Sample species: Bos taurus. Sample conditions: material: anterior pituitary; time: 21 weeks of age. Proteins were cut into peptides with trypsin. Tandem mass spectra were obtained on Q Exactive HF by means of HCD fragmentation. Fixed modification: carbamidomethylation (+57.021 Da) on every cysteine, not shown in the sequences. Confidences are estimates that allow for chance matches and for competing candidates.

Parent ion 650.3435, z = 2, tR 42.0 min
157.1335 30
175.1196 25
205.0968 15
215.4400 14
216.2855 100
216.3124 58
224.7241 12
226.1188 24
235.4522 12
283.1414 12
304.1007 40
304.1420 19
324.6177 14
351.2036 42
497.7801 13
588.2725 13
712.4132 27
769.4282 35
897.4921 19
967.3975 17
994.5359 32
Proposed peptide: ASFPQGPIGGVNR
Assignment confidence: 0.90
Elemental formula: C57H90N18O17
Calculated mass: 1298.6731 Da
Precursor error: -0.5 ppm
Protein match: Acyl-protein thioesterase 1 (LYPLA1, Q3MHR0)
Location: 150-162
Organism: Bos taurus
Precursor neutral mass: 1298.672 Da
Residues the ladder does not order: A1-F3, P7-N12
Annotated peaks:
m/z 175.1196: y1 +R
m/z 712.4132: y7
m/z 769.4282: y8 +G
m/z 897.4921: y9 +Q
m/z 994.5359: y10 +P
m/z 497.7801: y10^2
m/z 588.2725: b6
m/z 283.1414: internal-PQG